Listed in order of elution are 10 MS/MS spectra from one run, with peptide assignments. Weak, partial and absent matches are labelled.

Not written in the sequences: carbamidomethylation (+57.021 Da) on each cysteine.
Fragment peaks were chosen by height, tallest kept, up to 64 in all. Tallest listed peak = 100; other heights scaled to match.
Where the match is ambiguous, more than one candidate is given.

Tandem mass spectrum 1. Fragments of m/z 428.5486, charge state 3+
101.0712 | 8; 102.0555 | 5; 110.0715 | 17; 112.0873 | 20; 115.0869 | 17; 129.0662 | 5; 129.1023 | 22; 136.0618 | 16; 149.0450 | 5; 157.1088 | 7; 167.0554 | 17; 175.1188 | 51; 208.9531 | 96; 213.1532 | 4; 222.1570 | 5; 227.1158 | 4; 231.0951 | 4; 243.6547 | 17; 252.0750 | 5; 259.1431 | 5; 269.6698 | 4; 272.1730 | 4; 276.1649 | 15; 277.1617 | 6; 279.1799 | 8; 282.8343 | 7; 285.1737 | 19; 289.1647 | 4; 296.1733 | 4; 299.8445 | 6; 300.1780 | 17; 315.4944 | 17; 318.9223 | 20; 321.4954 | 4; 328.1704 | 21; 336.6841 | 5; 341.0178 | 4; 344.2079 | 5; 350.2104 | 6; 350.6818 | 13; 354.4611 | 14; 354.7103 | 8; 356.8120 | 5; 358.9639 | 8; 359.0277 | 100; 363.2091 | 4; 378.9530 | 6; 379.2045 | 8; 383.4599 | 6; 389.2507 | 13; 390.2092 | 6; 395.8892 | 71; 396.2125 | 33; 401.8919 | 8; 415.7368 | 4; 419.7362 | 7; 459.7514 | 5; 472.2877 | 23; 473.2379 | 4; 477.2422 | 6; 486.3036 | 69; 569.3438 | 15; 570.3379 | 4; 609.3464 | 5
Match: QFS[+79.9663]QARPLTR
Reliability: doubtful, 25%
Measured neutral mass: 1282.624 Da
Peaks accounted for: 175.1188 y1, 276.1649 y2, 389.2507 y3, 486.3036 y4, 243.6547 y4²⁺, 157.1088 y1-H2O, 259.1431 y2-NH3, 350.6818 b6-H3PO4²⁺, 101.0712 a1, 395.8892 p-H3PO4³⁺, 112.0873 imm. R-NH3

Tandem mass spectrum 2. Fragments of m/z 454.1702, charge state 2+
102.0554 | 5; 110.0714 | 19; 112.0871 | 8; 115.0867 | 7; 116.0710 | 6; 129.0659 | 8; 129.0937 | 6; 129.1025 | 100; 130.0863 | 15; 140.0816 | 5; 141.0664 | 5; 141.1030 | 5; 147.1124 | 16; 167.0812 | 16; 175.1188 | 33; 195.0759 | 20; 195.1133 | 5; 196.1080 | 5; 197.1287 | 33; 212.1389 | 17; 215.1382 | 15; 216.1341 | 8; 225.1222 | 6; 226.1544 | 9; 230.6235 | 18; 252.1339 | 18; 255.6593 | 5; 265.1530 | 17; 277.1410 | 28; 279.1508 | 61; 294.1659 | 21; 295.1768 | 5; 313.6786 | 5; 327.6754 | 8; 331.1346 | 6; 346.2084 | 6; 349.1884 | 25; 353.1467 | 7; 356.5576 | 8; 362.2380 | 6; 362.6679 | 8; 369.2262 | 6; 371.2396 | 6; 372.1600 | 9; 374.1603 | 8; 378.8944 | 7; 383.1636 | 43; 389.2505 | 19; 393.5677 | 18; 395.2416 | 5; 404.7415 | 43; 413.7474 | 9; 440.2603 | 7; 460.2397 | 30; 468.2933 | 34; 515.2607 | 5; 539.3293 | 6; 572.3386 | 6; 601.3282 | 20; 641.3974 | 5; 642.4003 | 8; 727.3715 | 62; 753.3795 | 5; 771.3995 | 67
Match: KPS[+79.9663]GGSS[+79.9663]K
Reliability: tentative, 40%
Lower-ranked matches: KPS[+79.9663]GGS[+79.9663]SK - doubtful, 5%
The peaks do not settle the modification site.
Measured neutral mass: 906.326 Da
Peaks accounted for, assuming the first: 147.1124 y1, 226.1544 b2, 129.1025 y1-H2O, 130.0863 y1-NH3, 216.1341 y2-H3PO4, 295.1768 b3-H3PO4

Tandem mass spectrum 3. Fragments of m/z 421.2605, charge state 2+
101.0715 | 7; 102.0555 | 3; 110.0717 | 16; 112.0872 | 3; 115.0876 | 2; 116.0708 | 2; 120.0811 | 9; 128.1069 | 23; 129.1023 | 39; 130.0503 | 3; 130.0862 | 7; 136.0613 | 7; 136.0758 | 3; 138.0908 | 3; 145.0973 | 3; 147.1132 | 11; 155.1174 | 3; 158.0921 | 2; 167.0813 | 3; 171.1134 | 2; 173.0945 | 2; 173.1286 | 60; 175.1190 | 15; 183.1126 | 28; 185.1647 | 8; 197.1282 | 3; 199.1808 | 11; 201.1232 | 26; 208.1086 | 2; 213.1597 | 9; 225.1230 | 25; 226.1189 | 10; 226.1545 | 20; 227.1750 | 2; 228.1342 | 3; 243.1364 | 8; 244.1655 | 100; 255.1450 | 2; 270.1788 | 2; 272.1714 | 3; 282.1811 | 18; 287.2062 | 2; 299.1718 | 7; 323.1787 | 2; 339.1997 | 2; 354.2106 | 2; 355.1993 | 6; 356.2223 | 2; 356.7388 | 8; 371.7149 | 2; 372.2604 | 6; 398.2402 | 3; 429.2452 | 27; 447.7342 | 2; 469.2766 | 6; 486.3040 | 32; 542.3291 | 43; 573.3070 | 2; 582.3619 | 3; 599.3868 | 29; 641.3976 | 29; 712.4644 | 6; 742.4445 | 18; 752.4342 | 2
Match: [+42.0106]-SLLNKPK
Reliability: fairly confident, 95%
Measured neutral mass: 840.506 Da
Peaks accounted for: 147.1132 y1, 244.1655 y2, 372.2604 y3, 486.3040 y4, 599.3868 y5, 712.4644 y6, 356.7388 y6²⁺, 130.0503 b1, 243.1364 b2, 356.2223 b3, 129.1023 y1-H2O, 130.0862 y1-NH3, 226.1545 y2-H2O, 469.2766 y4-NH3, 582.3619 y5-NH3, 225.1230 b2-H2O, 339.1997 b6-H2O²⁺, 102.0555 a1
Probable second peptide in the scan: VTVLGQPK, charge 2, m/z 421.26; its peaks: 201.1232 b2, 429.2452 y4, 542.3291 y5, 641.3976 y6, 742.4445 y7

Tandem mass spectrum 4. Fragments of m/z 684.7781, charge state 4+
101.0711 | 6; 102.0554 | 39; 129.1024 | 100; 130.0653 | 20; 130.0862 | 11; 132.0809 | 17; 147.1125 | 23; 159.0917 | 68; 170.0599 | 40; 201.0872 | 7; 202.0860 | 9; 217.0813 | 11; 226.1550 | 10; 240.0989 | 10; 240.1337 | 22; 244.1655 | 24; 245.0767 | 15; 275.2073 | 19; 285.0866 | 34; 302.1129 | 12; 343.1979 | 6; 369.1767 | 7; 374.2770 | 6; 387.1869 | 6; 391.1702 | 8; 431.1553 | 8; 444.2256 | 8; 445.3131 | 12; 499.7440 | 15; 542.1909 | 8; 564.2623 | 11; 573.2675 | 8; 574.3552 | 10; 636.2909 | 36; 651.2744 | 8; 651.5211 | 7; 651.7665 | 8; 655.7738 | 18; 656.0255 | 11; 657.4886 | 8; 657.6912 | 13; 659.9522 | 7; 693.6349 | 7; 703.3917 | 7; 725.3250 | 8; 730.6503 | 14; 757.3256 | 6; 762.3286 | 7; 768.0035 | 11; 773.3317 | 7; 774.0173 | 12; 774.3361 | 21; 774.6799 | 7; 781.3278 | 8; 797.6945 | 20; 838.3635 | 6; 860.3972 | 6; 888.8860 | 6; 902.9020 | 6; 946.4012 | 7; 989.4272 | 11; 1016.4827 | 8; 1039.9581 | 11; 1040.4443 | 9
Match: no peptide assigned
Measured neutral mass: 2735.083 Da

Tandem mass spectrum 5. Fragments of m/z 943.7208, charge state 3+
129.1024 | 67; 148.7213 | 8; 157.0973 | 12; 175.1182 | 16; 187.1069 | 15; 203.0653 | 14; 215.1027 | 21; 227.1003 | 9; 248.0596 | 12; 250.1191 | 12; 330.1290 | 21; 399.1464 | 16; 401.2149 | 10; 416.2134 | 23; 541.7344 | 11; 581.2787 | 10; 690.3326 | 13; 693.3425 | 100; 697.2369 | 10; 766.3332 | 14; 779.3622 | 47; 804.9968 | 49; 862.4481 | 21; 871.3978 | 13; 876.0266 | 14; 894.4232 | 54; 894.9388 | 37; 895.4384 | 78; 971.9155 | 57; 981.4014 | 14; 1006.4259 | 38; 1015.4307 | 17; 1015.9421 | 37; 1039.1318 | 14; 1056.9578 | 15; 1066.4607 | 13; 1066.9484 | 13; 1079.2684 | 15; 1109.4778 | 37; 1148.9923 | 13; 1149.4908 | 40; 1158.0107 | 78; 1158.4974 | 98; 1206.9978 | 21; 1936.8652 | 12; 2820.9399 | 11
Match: VDDSPSTSGGSS[+79.9663]DGDQRESVQQEPER
Reliability: leaning, 75%
Lower-ranked matches: VDDSPSTSGGS[+79.9663]SDGDQRESVQQEPER - doubtful, 15%
The peaks do not settle the modification site.
Measured neutral mass: 2828.141 Da
Peaks accounted for, assuming the first: 175.1182 y1, 401.2149 y3, 693.3425 y11²⁺, 779.3622 y13²⁺, 1206.9978 y22²⁺, 215.1027 b2, 330.1290 b3, 871.3978 y15-H3PO4²⁺, 1109.4778 y21-H3PO4²⁺, 1158.0107 y22-H3PO4²⁺, 399.1464 b4-H2O, 187.1069 a2

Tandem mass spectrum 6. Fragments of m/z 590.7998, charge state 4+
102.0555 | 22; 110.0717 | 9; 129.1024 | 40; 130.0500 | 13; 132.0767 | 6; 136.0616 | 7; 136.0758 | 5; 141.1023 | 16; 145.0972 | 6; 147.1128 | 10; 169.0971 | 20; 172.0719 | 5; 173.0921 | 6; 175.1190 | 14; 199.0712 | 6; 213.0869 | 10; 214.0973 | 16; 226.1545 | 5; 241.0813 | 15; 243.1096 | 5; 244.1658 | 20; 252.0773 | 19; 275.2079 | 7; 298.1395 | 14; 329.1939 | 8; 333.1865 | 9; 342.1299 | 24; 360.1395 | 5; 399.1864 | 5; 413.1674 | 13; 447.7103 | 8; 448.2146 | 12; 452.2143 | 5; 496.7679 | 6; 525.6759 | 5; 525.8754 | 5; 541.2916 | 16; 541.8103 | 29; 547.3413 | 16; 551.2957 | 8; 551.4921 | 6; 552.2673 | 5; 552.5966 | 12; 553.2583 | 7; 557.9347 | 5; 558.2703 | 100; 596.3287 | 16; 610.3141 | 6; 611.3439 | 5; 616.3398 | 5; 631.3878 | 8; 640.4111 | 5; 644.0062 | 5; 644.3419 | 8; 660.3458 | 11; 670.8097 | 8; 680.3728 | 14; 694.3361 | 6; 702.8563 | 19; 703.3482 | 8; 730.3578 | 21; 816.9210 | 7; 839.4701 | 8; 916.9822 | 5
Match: no reliable match
Measured neutral mass: 2359.170 Da

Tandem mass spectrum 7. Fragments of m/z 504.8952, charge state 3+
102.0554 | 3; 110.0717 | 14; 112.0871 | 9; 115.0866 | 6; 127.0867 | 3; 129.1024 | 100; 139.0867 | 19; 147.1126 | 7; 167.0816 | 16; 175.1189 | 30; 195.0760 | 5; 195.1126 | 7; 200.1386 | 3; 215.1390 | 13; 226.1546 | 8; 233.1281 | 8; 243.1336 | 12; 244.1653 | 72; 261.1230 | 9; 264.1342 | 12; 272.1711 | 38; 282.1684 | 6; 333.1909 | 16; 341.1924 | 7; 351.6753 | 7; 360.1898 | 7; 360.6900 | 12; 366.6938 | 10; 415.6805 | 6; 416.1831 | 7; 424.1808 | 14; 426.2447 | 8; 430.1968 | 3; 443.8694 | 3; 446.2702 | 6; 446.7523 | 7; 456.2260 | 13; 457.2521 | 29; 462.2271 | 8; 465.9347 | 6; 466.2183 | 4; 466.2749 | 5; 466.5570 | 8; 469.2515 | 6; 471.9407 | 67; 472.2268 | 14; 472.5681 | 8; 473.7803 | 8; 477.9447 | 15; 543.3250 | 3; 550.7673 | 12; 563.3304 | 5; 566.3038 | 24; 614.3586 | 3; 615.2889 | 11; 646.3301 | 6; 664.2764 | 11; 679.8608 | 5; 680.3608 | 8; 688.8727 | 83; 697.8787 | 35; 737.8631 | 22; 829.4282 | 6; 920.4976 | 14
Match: unknown
Measured neutral mass: 1511.664 Da

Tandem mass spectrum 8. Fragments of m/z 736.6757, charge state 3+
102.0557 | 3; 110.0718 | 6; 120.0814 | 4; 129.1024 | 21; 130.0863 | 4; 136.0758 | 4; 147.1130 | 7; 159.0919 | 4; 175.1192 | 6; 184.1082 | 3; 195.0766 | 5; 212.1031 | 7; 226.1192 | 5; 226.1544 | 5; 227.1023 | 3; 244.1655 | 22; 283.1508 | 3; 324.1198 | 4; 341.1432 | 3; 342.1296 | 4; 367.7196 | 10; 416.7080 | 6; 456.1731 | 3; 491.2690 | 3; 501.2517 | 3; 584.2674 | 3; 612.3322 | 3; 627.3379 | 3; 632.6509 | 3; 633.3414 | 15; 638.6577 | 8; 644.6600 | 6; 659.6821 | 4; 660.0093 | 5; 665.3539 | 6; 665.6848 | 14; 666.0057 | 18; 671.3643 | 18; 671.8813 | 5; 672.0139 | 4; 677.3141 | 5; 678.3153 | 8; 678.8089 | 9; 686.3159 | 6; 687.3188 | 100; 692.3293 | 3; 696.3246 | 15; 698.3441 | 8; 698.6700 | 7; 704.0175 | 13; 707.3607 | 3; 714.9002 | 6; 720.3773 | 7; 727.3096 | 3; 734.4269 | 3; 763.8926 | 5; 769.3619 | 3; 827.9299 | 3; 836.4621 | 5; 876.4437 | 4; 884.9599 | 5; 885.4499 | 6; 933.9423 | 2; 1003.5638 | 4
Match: NPEDKSPQLSLS[+79.9663]PRPAS[+79.9663]PK
Reliability: leaning, 75%
Lower-ranked matches: NPEDKSPQLS[+79.9663]LSPRPAS[+79.9663]PK - doubtful, 15%
The peaks do not settle the modification site.
Measured neutral mass: 2207.005 Da
Peaks accounted for, assuming the first: 147.1130 y1, 244.1655 y2, 416.7080 y7²⁺, 769.3619 y13²⁺, 212.1031 b2, 341.1432 b3, 456.1731 b4, 584.2674 b5, 129.1024 y1-H2O, 130.0863 y1-NH3, 226.1544 y2-H2O, 734.4269 y7-H3PO4, 367.7196 y7-H3PO4²⁺, 720.3773 y13-H3PO4²⁺, 763.8926 y14-H3PO4²⁺, 827.9299 y15-H3PO4²⁺, 885.4499 y16-H3PO4²⁺, 195.0766 b2-NH3, 324.1198 b3-NH3, 933.9423 b17-H3PO4²⁺, 184.1082 a2, 704.0175 p-H3PO4³⁺, 342.1296 PED internal, 102.0557 imm. E

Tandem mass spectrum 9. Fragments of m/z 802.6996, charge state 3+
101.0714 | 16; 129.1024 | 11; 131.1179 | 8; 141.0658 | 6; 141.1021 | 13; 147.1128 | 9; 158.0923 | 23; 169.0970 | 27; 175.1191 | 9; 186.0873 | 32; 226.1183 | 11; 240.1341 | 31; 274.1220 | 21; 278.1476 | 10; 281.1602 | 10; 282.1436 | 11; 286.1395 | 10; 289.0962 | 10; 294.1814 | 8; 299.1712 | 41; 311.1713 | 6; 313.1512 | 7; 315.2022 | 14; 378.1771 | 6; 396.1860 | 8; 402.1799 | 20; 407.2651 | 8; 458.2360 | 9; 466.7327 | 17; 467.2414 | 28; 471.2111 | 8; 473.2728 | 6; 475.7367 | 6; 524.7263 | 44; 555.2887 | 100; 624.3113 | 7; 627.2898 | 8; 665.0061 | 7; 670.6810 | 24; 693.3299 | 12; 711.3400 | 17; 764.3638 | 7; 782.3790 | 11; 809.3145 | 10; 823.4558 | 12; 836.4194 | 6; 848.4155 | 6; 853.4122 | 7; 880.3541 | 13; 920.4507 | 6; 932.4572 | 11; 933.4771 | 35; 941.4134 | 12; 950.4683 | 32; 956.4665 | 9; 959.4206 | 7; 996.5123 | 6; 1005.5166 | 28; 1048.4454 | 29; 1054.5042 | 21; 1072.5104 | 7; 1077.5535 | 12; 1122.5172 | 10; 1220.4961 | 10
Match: LCQPQSTGSLLGDPAAS[+79.9663]SPPGER at M+1
Reliability: fairly confident, 90%
Measured neutral mass: 2405.077 Da (M+1 peak)
Peaks accounted for: 175.1191 y1, 458.2360 y4, 555.2887 y5, 278.1476 y5²⁺, 809.3145 y7, 880.3541 y8, 1048.4454 y10, 524.7263 y10²⁺, 1220.4961 y12, 274.1220 b2, 402.1799 b3, 627.2898 b5, 959.4206 b9, 1072.5104 b10, 158.0923 y1-NH3, 624.3113 y6-H2O, 313.1512 y6-NH3²⁺, 711.3400 y7-H3PO4, 782.3790 y8-H3PO4, 853.4122 y9-H3PO4, 950.4683 y10-H3PO4, 475.7367 y10-H3PO4²⁺, 1122.5172 y12-H3PO4, 941.4134 b9-H2O, 1054.5042 b10-H2O, 141.1021 PA-CO internal, 169.0970 PA internal, 226.1183 QP internal, 240.1341 PAA internal, 282.1436 SPP internal, 286.1395 LGD internal, 289.0962 CQ internal, 101.0714 imm. Q

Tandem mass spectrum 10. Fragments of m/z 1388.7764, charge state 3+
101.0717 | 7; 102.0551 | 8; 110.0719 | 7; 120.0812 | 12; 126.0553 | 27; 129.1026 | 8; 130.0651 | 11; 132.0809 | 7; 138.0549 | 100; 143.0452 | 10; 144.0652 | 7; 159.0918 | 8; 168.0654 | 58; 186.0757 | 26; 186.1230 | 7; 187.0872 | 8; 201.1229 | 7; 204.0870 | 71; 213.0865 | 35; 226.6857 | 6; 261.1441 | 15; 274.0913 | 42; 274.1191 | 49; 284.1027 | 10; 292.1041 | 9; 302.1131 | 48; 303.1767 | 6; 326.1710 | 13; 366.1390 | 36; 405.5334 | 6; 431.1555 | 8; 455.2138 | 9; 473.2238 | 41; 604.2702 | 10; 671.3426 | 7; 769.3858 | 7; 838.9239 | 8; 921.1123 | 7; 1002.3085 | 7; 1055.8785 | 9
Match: none found
Measured neutral mass: 4163.307 Da

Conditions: Sample organism: Homo sapiens. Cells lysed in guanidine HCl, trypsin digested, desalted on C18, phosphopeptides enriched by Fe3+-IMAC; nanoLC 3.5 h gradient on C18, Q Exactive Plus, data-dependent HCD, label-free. Recorded for this sample: health: multiple myeloma; strain: MM.1S; extract: phosphopeptide enrichment (Fe3+-IMAC). enzyme=trypsin. Peptides were fragmented with HCD and the spectra were recorded on Q Exactive Plus.